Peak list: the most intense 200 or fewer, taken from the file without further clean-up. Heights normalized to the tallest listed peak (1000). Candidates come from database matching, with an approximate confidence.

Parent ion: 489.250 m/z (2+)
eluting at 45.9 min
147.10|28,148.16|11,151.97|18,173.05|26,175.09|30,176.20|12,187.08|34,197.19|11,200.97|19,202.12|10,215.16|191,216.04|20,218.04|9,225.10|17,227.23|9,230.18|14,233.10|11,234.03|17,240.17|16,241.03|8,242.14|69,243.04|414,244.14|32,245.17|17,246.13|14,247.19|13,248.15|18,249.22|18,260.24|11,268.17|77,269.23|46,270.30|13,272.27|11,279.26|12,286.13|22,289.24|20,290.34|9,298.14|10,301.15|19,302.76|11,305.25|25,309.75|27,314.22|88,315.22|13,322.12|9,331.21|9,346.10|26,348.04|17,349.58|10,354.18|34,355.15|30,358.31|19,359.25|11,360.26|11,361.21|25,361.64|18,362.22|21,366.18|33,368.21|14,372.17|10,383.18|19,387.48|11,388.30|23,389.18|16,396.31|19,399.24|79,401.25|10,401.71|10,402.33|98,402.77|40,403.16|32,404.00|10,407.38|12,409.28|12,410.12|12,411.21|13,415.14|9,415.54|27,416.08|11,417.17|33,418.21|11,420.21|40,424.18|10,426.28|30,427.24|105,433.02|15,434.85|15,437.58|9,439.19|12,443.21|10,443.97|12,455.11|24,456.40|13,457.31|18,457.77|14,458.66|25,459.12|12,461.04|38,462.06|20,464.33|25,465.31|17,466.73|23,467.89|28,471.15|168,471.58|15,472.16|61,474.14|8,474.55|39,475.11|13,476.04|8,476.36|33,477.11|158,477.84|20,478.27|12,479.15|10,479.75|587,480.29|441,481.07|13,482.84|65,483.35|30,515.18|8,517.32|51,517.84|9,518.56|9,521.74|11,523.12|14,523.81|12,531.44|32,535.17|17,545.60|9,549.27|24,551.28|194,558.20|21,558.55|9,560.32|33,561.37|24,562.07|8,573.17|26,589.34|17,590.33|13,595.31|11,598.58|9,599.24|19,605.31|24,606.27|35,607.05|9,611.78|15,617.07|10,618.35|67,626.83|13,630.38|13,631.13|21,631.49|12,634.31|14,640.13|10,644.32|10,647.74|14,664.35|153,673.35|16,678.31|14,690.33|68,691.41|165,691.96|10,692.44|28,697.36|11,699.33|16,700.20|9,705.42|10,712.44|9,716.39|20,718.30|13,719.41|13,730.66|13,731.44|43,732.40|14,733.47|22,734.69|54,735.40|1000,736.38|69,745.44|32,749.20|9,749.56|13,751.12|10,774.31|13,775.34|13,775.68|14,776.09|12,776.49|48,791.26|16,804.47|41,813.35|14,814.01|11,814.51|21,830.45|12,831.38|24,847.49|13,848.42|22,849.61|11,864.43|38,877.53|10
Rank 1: LEAIMDASK
Conf.: 99%
PTMs: none
Chemical formula: C41H72N10O15S
Cleavages seen: 7 of 8
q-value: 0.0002
Residues the ladder does not order: A7-S8
Ions assigned: 735.40 is y7; 479.75 is p-18^2; 243.04 is b2; 551.28 is y5; 215.16 is a2; 664.35 is y6; 427.24 is b4; 314.22 is b3; 736.38 is y7 isotope; 420.21 is y4; 864.43 is y8; 147.10 is y1; 305.25 is y3; 831.38 is b8; 286.13 is a3

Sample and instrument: The sample was prepared from Prymnesium parvum. Recorded for this sample: strain: 12B1; material: lyophilized cell pellet; extract: tryptic peptides (urea/SDS lysate). Proteins were proteolysed with trypsin. The fragmentation method was CID, and the measurements were made on Orbitrap Fusion. Expect fragment mass errors of up to 0.5 m/z.